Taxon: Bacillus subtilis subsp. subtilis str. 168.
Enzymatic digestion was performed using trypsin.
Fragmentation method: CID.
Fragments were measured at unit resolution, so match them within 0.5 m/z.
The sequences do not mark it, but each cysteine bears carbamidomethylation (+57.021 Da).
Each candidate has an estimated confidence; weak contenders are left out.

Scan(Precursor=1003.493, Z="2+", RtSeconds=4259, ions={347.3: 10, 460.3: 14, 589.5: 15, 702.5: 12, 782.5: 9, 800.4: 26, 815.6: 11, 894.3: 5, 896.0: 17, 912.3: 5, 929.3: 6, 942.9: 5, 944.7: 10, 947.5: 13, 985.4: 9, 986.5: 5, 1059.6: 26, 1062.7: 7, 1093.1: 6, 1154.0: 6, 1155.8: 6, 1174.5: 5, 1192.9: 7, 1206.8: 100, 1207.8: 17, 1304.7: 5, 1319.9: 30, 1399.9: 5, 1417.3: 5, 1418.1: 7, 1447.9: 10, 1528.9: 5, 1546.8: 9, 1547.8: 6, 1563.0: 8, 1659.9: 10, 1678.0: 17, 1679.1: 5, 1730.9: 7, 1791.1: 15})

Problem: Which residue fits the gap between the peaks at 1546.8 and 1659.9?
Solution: The residue matching the gap of 113.1 is leucine or isoleucine (L/I), residue mass 113.1.

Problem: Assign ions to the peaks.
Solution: y3+ +AEK (347.3), y4+ +L (460.3), y5+ +E (589.5), y6+ +L (702.5), y7+ +L (815.6), y8+ +E (944.7), y9+ +D (1059.6), y10+ +F (1206.8), y11+ +I (1319.9), y12+ +Q (1447.9), y13+ +D (1563.0), y14+ +D (1678.0), y15+ +I (1791.1), y15++ (896.0), b7+ (800.4), b8+ +F (947.5), b9+ +D (1062.7), b11+ +EL (1304.7), b13+ +LE (1546.8), b14+ +L (1659.9), b15+ +A (1730.9), b7-H2O+ (782.5), b10-NH3+ (1174.5), b12-H2O+ (1399.9), b13-H2O+ (1528.9), y10+ iso1 (1207.8), b13+ iso1 (1547.8), y14+ iso1 (1679.1)

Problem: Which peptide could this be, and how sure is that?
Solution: SQIDDQIFDELLELAEK
Match confidence: 99%

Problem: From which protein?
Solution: Uncharacterized protein YlxR (ylxR, P32728), residues 72 to 88.

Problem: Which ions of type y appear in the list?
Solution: y3, y4, y5, y6, y7, y8, y9, y10, y11, y12, y13, y14 and y15.

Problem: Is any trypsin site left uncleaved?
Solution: No missed sites.